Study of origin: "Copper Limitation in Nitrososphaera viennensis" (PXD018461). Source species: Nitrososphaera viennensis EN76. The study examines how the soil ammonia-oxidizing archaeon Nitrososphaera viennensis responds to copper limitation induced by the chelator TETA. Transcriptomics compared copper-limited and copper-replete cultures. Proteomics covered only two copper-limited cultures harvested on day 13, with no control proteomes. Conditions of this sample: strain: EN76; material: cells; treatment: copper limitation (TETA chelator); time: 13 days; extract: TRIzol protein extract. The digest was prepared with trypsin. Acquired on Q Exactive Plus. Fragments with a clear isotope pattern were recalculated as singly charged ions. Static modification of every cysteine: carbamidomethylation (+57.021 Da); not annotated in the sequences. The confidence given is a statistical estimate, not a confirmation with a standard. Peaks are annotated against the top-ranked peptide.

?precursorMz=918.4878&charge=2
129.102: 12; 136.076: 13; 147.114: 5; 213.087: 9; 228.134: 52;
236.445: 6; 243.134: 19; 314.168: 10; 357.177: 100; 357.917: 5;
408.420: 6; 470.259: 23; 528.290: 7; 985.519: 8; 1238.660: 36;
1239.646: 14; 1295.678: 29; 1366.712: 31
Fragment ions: 129.102 (y1-H2O), 147.114 (y1), 228.134 (b2), 243.134 (int LE), 357.177 (b3), 470.259 (b4), 528.290 (y4), 985.519 (y9), 1238.660 (y12), 1295.678 (y13), 1366.712 (y14)
Best candidate: [+43.0058]-ALEIAGPGVDGTIAMLHK [very low]
Precursor neutral mass: 1834.961 Da